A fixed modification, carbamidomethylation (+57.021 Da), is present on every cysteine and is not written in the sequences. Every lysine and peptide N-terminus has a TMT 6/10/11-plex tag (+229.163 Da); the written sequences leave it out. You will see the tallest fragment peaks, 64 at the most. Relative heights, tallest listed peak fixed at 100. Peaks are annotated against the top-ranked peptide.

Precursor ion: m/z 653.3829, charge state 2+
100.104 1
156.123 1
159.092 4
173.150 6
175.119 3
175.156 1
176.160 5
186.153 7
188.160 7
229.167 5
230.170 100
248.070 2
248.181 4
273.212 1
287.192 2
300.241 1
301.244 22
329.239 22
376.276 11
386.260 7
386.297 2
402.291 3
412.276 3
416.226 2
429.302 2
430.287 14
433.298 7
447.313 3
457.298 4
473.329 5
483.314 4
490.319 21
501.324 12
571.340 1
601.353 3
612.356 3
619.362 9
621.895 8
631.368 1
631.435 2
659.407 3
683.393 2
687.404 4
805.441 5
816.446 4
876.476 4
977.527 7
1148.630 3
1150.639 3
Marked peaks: 159.09 [Imm-W] | 230.17 [whole tag] | 301.24 [a1+] | 329.24 [b1+] | 376.28 [y1+] | 402.29 [a2+] | 412.28 [b2-H2O+] | 430.29 [b2+] | 433.30 [y2+] | 473.33 [a3+] | 483.31 [b3-H2O+] | 490.32 [y3+] | 501.32 [b3+] | 601.35 [y4-H2O+] | 619.36 [y4+] | 659.41 [a4+] | 687.40 [b4+] | 805.44 [y5+] | 816.45 [b5+] | 876.48 [y6+] | 977.53 [y7+]
Likeliest peptide: VTAWEGGK
Estimated probability: 0.99
Runners-up: none
Chemical formula: C54[13C]8H98N12[15N]2O16 | Theoretical neutral mass: 1304.7494 Da | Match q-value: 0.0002 | Source protein: Uncharacterized protein (EMIHUDRAFT_349242, R1E2F8) | Residues: 44-51 | Organism: Emiliania huxleyi | Order not fixed by the main ion series: none

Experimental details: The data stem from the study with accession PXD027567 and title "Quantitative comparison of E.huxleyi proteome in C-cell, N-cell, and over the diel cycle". The sample was obtained from Emiliania huxleyi. Protease: trypsin. For these measurements the instrument was Q Exactive HF and fragmentation was done by HCD.